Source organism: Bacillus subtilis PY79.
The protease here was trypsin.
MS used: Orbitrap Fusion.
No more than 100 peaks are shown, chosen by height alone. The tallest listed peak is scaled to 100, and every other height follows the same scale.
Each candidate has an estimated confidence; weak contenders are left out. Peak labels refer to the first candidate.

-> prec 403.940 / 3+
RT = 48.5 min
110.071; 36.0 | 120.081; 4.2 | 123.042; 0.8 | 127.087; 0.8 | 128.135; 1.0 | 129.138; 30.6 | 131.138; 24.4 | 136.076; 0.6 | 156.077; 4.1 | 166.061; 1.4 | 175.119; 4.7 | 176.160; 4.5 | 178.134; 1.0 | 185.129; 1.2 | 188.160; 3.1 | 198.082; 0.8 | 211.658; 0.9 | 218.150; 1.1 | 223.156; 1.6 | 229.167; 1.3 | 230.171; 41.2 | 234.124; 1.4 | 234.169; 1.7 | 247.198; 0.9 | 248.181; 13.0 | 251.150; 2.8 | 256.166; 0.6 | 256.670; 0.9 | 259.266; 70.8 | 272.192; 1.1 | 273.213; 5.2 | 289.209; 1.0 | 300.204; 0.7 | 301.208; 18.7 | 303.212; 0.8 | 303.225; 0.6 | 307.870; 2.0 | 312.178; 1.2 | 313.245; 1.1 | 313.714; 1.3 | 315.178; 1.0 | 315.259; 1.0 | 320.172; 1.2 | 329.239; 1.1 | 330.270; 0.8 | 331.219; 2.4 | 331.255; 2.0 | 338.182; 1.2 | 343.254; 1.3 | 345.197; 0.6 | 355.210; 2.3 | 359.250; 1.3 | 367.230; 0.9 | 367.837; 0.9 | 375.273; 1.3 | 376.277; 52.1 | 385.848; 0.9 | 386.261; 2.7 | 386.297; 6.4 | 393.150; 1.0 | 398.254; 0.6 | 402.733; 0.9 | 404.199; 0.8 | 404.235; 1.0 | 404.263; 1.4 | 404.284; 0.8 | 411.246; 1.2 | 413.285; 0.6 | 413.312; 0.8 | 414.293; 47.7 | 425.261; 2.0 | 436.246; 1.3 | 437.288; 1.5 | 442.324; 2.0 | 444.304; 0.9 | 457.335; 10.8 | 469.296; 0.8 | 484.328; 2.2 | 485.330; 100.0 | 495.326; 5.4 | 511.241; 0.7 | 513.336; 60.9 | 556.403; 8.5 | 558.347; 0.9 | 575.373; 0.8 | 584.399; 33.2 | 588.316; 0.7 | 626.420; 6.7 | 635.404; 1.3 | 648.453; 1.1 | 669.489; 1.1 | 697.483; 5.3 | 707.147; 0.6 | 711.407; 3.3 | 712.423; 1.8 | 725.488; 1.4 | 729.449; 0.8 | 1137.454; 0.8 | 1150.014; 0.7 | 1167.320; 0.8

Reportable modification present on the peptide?
Yes, it has a TMT 6/10/11-plex tag on the N-terminus and a TMT 6/10/11-plex tag on K7.

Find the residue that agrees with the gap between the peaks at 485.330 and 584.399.
That is a gap of 99.069, so it matches valine (V) (residue mass 99.068).

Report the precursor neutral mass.
Result 1208.798 Da; calc: (m/z − 1.00728) × 3.

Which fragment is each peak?
y1 (376.277), y2 (513.336), y3 (626.420), y3²⁺ (313.714), y4 (725.488), b1 (301.208), b2 (414.293), b3 (485.330), b4 (584.399), b5 (697.483), y1-NH3 (359.250), y2-H2O (495.326), a1 (273.213), a2 (386.297), a3 (457.335), a4 (556.403), a5 (669.489), internal-LA (185.129), internal-LH-CO (223.156), internal-LH (251.150), imm H (110.071), whole tag (230.171), reporter ion (128.135), reporter ion (129.138), reporter ion (131.138)

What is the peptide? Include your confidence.
(+229.16)-ALAVLHK(+229.16) (99%)